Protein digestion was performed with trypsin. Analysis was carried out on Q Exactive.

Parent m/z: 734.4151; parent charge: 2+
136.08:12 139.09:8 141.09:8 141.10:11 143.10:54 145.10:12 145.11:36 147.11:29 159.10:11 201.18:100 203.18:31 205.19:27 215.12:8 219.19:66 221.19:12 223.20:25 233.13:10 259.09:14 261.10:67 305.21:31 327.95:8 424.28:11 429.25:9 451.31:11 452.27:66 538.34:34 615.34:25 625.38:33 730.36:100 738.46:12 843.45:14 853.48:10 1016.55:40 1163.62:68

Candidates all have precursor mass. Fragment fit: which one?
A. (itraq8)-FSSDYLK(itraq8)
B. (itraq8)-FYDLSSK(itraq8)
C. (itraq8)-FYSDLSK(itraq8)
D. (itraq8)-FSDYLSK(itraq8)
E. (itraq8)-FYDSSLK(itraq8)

B, that is, (itraq8)-FYDLSSK(itraq8). Matched b and y fragment ions: 3 for A, 10 for B, 6 for C, 4 for D and 7 for E.

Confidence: 99%
Labelled peaks: 451.31 is y1, 538.34 is y2, 625.38 is y3, 738.46 is y4, 853.48 is y5, 1016.55 is y6, 452.27 is b1, 615.34 is b2, 730.36 is b3, 843.45 is b4, 424.28 is a1, 136.08 is imm. Y, 305.21 is whole tag